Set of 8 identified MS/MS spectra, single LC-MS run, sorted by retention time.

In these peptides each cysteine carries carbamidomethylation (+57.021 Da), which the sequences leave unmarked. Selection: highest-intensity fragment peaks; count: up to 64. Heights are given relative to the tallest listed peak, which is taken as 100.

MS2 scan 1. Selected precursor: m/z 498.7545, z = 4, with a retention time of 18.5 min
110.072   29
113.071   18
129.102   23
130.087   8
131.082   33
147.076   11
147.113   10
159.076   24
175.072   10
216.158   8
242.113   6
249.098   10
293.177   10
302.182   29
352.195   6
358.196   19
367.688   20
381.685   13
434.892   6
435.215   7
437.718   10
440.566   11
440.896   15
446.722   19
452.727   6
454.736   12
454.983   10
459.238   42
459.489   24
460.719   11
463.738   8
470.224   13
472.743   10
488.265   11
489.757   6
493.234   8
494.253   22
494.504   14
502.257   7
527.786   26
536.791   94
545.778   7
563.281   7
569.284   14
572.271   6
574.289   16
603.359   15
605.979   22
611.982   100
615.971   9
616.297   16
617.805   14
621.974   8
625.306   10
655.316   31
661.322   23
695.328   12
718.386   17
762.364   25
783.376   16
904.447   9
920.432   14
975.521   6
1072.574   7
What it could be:
1. GTPARGDQHPGSIDGDRKK, probability 99%
Assignments: 110.072 (immonium H); 129.102 (y1-H2O); 130.087 (y1-NH3); 131.082 (a2); 147.113 (y1); 159.076 (b2); 216.158 (y3²⁺); 242.113 (int(PGS)); 293.177 (y5-H2O²⁺); 302.182 (y5²⁺); 358.196 (y10³⁺); 459.238 (y17⁴⁺); 459.489 (y17⁴⁺ isotope); 460.719 (b9²⁺); 470.224 (int(PGSID)); 488.265 (y9²⁺); 494.253 (parent-H2O⁴⁺); 494.504 (parent-NH3⁴⁺); 527.786 (y10-H2O²⁺); 536.791 (y10²⁺); 572.271 (b12-H2O²⁺); 603.359 (y5); 611.982 (y17³⁺); 615.971 (b18³⁺); 625.306 (int(PARGDQ)); 655.316 (b7); 695.328 (b14²⁺); 718.386 (y6); 783.376 (b8); 920.432 (b9); 975.521 (y9); 1072.574 (y10)

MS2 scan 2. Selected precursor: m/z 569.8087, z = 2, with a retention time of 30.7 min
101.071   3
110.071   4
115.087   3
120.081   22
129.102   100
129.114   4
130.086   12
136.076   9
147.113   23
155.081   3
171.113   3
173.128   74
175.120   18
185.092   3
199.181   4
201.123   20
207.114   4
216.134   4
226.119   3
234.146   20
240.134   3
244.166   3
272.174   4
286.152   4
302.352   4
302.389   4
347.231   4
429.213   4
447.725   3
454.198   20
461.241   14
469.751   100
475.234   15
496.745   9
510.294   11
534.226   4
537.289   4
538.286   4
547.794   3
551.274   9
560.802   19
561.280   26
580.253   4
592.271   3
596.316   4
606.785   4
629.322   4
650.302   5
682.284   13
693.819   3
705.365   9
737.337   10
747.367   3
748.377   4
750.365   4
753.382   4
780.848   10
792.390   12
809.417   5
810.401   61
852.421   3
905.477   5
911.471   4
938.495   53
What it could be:
1. TVKGQDYLSK, probability 99%
Assignments: 101.071 (immonium Q); 129.102 (y1-H2O); 130.086 (y1-NH3); 136.076 (immonium Y); 147.113 (y1); 173.128 (a2); 201.123 (b2); 216.134 (y2-H2O); 234.146 (y2); 347.231 (y3); 429.213 (int(KGQD)); 461.241 (y8-NH3²⁺); 469.751 (y8²⁺); 510.294 (y4); 560.802 (parent-H2O²⁺); 629.322 (b6); 753.382 (y6); 792.390 (b7); 810.401 (y7); 905.477 (b8); 938.495 (y8)

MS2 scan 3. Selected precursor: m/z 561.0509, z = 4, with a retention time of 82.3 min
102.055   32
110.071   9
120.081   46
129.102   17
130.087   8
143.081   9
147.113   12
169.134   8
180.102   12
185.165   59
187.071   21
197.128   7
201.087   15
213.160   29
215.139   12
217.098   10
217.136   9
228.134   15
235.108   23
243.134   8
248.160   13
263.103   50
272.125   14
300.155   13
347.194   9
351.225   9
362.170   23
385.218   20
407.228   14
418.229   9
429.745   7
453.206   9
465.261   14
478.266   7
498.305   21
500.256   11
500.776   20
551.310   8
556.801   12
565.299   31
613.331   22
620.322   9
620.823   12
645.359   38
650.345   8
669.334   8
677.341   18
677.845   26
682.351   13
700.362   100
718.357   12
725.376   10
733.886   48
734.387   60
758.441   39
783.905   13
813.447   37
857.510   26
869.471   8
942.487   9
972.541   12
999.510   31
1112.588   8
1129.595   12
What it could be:
1. LM[+15.9949]KINLEAAELGEISDIHTK, probability 99%
Assignments: 102.055 (immonium E); 110.071 (immonium H); 129.102 (y1-H2O); 130.087 (y1-NH3); 147.113 (y1); 197.128 (b2-CH4SO); 248.160 (y2); 272.125 (int(EAA)); 300.155 (int(ELG)); 385.218 (y3); 407.228 (y7²⁺); 429.745 (b7²⁺); 453.206 (int(SDIH)); 465.261 (b8²⁺); 498.305 (y4); 500.256 (y9²⁺); 500.776 (b9²⁺); 556.801 (y10²⁺); 565.299 (b10²⁺); 613.331 (y5); 650.345 (b12²⁺); 682.351 (y6-H2O); 700.362 (y6); 813.447 (y7); 942.487 (y8); 999.510 (y9); 1112.588 (y10); 1129.595 (b10)

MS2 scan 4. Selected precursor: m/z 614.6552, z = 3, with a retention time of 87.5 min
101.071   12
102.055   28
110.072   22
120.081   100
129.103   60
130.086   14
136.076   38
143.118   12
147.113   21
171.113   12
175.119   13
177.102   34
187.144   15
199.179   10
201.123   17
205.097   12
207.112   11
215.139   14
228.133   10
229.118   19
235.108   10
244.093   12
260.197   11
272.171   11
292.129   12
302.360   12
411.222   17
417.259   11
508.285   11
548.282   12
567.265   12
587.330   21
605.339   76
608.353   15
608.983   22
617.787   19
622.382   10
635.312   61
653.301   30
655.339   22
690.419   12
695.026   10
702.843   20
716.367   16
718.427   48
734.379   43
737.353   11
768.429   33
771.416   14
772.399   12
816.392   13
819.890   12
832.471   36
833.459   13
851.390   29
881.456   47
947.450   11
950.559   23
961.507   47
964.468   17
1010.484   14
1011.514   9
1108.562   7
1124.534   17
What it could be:
1. RIFSTLNEFVSHYTK, probability 99%
Assignments: 102.055 (immonium E); 110.072 (immonium H); 120.081 (immonium F); 129.103 (y1-H2O); 130.086 (y1-NH3); 136.076 (immonium Y); 147.113 (y1); 187.144 (int(TL-CO)); 207.112 (int(FS-CO)); 215.139 (int(TL)); 228.133 (int(LN)); 235.108 (int(FS)); 244.093 (int(NE)); 411.222 (y3); 417.259 (b3); 548.282 (y4); 587.330 (b5-H2O); 605.339 (b5); 608.983 (parent-NH3³⁺); 635.312 (y5); 716.367 (b12²⁺); 718.427 (b6); 734.379 (y6); 832.471 (b7); 881.456 (y7); 961.507 (b8); 1010.484 (y8); 1108.562 (b9); 1124.534 (y9)

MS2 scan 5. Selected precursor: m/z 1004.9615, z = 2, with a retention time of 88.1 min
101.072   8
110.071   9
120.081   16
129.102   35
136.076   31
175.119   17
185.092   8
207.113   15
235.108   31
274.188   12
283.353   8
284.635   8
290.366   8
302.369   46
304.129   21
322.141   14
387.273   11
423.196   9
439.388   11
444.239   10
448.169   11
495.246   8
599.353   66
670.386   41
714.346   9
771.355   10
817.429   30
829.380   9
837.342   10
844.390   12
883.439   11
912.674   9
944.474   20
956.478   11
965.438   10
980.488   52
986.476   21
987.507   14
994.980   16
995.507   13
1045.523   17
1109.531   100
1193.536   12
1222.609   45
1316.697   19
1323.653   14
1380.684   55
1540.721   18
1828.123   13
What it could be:
1. AYSFCGTIEYM[+15.9949]APDIVR, probability 99%
Assignments: 120.081 (immonium F); 136.076 (immonium Y); 175.119 (y1); 207.113 (a2); 235.108 (b2); 274.188 (y2); 304.129 (b3-H2O); 322.141 (b3); 387.273 (y3); 599.353 (y5); 670.386 (y6); 817.429 (y7); 844.390 (y14²⁺); 980.488 (y8); 1109.531 (y9); 1222.609 (y10); 1323.653 (y11); 1380.684 (y12); 1540.721 (y13)

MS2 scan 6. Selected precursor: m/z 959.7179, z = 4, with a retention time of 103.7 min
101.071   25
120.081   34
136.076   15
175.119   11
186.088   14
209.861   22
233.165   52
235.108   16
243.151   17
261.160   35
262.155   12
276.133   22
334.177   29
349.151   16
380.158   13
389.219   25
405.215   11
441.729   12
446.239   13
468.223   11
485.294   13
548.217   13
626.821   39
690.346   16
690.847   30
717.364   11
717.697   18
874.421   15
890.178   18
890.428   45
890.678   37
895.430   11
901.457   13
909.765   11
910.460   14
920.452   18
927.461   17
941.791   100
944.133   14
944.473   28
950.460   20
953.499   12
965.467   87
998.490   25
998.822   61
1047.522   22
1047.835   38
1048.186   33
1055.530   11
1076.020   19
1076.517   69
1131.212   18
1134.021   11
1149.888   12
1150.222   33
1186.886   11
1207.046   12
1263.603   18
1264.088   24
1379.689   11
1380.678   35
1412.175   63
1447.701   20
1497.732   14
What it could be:
1. IFQGYSFVAPSILFDHNNAVM[+15.9949]TDGLEAPGAGDRPGR, probability 90%
Assignments: 101.071 (immonium Q); 120.081 (immonium F); 136.076 (immonium Y); 175.119 (y1); 186.088 (int(QG)); 233.165 (a2); 235.108 (int(SF)); 243.151 (y4²⁺); 261.160 (b2); 276.133 (int(FQ)); 334.177 (int(SFV)); 349.151 (int(QGY)); 389.219 (b3); 405.215 (int(SFVA)); 441.729 (y9²⁺); 446.239 (b4); 485.294 (y4); 626.821 (y13²⁺); 941.791 (y27³⁺); 950.460 (y19²⁺); 953.499 (y10); 965.467 (y28³⁺); 998.490 (y29³⁺); 998.822 (y29³⁺ isotope); 1047.522 (y30³⁺); 1076.020 (y21²⁺); 1076.517 (y31³⁺); 1149.888 (y33³⁺); 1150.222 (y33³⁺ isotope); 1207.046 (y23²⁺); 1263.603 (y24²⁺); 1412.175 (y27²⁺); 1447.701 (y28²⁺)

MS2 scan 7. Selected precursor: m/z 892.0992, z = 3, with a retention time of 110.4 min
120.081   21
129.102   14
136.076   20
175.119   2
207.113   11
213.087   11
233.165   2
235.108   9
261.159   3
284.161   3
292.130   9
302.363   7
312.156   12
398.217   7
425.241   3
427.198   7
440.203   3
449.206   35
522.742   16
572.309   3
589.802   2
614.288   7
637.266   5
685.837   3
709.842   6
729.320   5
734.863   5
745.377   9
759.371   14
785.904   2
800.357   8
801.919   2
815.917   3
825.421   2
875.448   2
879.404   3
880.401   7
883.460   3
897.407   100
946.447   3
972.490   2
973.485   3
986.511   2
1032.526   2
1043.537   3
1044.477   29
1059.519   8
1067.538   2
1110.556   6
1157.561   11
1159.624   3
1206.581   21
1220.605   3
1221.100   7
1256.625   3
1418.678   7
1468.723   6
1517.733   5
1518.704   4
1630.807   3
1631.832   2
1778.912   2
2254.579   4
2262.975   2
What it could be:
1. YAGYSFEKLFPDVLFPADSEHNK, probability 99%
Assignments: 120.081 (immonium F); 129.102 (y1-H2O); 136.076 (immonium Y); 207.113 (a2); 213.087 (int(PD)); 235.108 (b2); 261.159 (y2); 292.130 (b3); 312.156 (int(PDV)); 398.217 (y3); 425.241 (int(PDVL)); 440.203 (y8-H2O²⁺); 449.206 (y8²⁺); 522.742 (y9²⁺); 572.309 (int(PDVLF)); 614.288 (y5); 709.842 (b12²⁺); 729.320 (y6); 734.863 (y13²⁺); 759.371 (b13²⁺); 800.357 (y7); 815.917 (b14²⁺); 879.404 (y8-H2O); 897.407 (y8); 946.447 (b8); 973.485 (b17²⁺); 1044.477 (y9); 1059.519 (b9); 1110.556 (y19²⁺); 1157.561 (y10); 1206.581 (b10); 1220.605 (y21²⁺); 1221.100 (y21²⁺ isotope); 1256.625 (y11); 1418.678 (b12); 1468.723 (y13); 1517.733 (b13); 1630.807 (b14)

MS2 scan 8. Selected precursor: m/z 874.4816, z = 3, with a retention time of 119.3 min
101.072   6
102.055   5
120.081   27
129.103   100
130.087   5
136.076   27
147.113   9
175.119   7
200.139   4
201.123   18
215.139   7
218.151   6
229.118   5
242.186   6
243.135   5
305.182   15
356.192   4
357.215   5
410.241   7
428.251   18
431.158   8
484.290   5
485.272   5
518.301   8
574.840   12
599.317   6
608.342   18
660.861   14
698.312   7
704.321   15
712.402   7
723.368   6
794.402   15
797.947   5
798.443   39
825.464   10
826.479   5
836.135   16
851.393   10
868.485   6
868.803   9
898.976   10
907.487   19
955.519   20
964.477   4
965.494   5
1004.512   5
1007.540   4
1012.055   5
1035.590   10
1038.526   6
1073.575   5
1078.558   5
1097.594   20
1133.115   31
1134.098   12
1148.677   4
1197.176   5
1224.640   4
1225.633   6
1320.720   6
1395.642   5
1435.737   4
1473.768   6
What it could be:
1. DLKAGNILFTLDGDIKLADFGVSAK, probability 99%
Assignments: 120.081 (immonium F); 129.103 (y1-H2O); 130.087 (y1-NH3); 147.113 (y1); 200.139 (y2-H2O); 201.123 (a2); 215.139 (int(TL)); 218.151 (y2); 229.118 (b2); 242.186 (int(LK)); 305.182 (y3); 356.192 (int(AGNI)); 357.215 (b3); 410.241 (b4-H2O); 428.251 (b4); 485.272 (b5); 518.301 (y10²⁺); 574.840 (y11²⁺); 599.317 (b6); 608.342 (y6); 660.861 (y13²⁺); 712.402 (b7); 723.368 (y7); 794.402 (y8); 798.443 (y23³⁺); 836.135 (y24³⁺); 868.485 (parent-H2O³⁺); 868.803 (parent-NH3³⁺); 898.976 (y17²⁺); 907.487 (y9); 955.519 (y18²⁺); 1007.540 (b19²⁺); 1012.055 (y19²⁺); 1035.590 (y10); 1097.594 (y21²⁺); 1133.115 (y22²⁺); 1148.677 (y11); 1197.176 (y23²⁺); 1320.720 (y13); 1435.737 (y14); 1473.768 (b14)

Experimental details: Source organism: Homo sapiens. Recorded for this sample: material: cultured breast cancer cells; fraction: 01. The digest was prepared with trypsin. Acquired with HCD fragmentation.